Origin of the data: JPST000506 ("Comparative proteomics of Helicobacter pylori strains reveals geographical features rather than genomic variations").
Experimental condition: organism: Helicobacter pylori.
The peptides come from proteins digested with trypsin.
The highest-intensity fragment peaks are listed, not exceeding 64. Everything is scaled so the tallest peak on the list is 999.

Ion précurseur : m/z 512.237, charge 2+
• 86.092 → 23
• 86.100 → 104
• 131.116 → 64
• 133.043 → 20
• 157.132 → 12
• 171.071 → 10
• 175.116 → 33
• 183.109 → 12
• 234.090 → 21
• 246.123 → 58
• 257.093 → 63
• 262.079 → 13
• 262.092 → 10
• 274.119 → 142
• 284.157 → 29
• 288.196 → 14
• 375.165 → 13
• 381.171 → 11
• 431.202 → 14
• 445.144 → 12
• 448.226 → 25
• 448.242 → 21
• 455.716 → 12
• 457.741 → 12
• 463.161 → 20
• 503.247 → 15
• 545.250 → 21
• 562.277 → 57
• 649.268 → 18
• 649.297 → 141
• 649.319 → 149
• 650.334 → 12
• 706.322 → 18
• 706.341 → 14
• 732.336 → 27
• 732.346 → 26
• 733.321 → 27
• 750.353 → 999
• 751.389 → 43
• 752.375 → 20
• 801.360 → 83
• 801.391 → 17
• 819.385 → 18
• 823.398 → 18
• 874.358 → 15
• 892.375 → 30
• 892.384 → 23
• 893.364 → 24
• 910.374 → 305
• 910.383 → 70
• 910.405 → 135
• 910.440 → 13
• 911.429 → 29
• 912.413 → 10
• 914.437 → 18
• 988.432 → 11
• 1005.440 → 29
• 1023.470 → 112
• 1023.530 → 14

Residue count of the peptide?
8 residues.

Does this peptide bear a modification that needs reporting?
Yes, the following: carbamidomethylation on C2 and carbamidomethylation on C6.

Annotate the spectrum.
133.043 -> immonium C(cam); 175.116 -> y1+; 246.123 -> a2+; 274.119 -> b2+; 288.196 -> y2+; 375.165 -> b3+; 431.202 -> y3-NH3+; 448.226 -> y3+; 545.250 -> y4-NH3+; 562.277 -> y4+; 649.319 -> y5+; 732.346 -> y6-H2O+; 733.321 -> y6-NH3+; 750.353 -> y6+; 892.375 -> y7-H2O+; 893.364 -> y7-NH3+; 910.383 -> y7+; 1023.470 -> p+

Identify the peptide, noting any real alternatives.
IC[+57.0215]TSNC[+57.0215]IR (confident)

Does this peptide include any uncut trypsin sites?
None.